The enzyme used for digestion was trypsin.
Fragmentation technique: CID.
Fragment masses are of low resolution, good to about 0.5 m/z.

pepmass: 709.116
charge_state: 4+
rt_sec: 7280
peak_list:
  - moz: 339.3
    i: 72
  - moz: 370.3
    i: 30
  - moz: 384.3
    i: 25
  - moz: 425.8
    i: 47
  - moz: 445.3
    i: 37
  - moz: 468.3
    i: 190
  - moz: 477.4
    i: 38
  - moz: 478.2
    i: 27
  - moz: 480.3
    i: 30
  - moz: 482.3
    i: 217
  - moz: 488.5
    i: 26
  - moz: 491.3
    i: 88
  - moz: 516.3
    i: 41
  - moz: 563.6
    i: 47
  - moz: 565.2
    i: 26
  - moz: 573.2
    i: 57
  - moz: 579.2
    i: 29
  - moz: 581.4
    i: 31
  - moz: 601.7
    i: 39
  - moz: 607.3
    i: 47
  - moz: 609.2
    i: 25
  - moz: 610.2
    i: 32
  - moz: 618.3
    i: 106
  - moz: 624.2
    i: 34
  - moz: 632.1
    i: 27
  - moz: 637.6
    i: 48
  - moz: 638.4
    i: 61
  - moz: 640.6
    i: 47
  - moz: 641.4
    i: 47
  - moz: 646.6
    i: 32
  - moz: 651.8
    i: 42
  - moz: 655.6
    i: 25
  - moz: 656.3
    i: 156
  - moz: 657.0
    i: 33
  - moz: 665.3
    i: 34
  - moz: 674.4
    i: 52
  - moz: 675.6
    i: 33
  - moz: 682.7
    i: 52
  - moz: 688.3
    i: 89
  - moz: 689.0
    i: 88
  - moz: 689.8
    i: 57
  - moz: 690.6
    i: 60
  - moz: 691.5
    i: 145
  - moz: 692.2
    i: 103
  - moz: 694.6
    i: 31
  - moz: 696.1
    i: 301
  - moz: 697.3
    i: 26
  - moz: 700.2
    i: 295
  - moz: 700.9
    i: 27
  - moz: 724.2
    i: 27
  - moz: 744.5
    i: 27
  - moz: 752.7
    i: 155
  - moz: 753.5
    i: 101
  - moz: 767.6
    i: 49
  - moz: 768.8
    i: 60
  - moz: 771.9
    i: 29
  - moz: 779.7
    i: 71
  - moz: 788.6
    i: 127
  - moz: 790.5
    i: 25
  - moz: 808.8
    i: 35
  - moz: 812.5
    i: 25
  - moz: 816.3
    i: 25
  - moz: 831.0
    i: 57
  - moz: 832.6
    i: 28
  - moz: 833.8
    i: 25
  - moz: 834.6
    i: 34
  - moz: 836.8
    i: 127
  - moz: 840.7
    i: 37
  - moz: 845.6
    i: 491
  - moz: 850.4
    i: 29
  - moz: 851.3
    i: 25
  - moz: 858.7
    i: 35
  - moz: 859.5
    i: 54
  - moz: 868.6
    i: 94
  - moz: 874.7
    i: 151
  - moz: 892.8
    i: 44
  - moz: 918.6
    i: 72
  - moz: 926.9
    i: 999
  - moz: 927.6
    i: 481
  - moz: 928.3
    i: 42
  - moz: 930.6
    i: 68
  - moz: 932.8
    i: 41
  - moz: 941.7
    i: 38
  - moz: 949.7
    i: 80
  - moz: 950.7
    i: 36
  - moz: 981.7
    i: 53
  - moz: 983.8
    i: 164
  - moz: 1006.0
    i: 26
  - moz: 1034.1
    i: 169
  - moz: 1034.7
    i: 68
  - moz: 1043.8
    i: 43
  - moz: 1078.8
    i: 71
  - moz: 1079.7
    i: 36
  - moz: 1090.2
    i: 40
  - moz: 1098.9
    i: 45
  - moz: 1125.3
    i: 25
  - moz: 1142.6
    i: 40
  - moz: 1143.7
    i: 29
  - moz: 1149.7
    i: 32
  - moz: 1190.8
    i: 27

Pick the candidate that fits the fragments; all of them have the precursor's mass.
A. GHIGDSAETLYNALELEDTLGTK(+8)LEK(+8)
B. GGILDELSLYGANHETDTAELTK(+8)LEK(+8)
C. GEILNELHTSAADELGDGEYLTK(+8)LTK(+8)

Result: A, GHIGDSAETLYNALELEDTLGTK(+8)LEK(+8). How many b and y ions match? 25 for A, 5 for B and 5 for C.

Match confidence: 99%
Explained peaks: 926.9 y16++; 845.6 y15++; 1034.1 y18++; 983.8 y17++; 656.3 y17+++ or b13-H2O++; 752.7 y13++; 691.5 y6; 788.6 y14++; 618.3 y16+++; 868.6 b9; 491.3 b10++; 638.4 b7; 1149.7 y10; 480.3 b5